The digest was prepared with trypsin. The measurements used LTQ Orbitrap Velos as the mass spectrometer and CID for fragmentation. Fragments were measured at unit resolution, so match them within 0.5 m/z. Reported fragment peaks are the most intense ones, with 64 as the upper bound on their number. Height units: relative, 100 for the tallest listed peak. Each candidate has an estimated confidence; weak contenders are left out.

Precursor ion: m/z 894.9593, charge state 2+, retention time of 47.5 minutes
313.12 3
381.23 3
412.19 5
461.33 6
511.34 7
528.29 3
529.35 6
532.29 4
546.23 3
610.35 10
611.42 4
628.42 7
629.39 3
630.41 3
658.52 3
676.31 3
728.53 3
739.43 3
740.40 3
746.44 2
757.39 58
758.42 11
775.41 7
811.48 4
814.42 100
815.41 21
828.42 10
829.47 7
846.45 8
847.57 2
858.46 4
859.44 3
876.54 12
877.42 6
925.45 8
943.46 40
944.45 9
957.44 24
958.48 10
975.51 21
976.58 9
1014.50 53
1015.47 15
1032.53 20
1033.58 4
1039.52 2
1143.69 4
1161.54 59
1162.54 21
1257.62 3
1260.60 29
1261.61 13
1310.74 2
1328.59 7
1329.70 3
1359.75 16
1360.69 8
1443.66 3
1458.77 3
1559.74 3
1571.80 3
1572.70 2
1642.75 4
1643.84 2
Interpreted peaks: {"y4": 461.33, "y5 +A": 532.29, "y7 +PQ": 757.39, "y8 +G": 814.42, "y9 +E": 943.46, "y10 +A": 1014.50, "y11 +F": 1161.54, "y12 +V": 1260.60, "y13 +V": 1359.75, "y14 +V": 1458.77, "y15 +T": 1559.74, "b5": 529.35, "b6 +V": 628.42, "b7 +F": 775.41, "b8 +A": 846.45, "b9 +E": 975.51, "b10 +G": 1032.53, "b12 +PQ": 1257.62, "b13 +A": 1328.59, "b14 +D": 1443.66, "b15 +Q": 1571.80, "b16 +A": 1642.75, "y7-H2O": 739.43, "y9-H2O": 925.45, "y11-H2O": 1143.69, "b3-H2O": 313.12, "b4-H2O": 412.19, "b5-H2O": 511.34, "b6-H2O": 610.35, "b8-H2O": 828.42, "b9-H2O": 957.44, "b13-H2O": 1310.74, "b6 iso1": 629.39, "y8 iso1": 815.41, "b8 iso1": 847.57, "y9 iso1": 944.45, "b9 iso1": 976.58, "b10 iso1": 1033.58, "y11 iso1": 1162.54, "y12 iso1": 1261.61, "b13 iso1": 1329.70, "y13 iso1": 1360.69, "b15 iso1": 1572.70, "b16 iso1": 1643.84}
Best candidate: TQTVVVFAEGPQADQAK
Posterior probability: 0.99
Calculated mass: 1787.9054 Da | Precursor error: -0.7 ppm | Matched intensity: 86% | Cleavages seen: 14 of 16 | Residues whose order the peaks leave open: T1-Q2, P11-Q12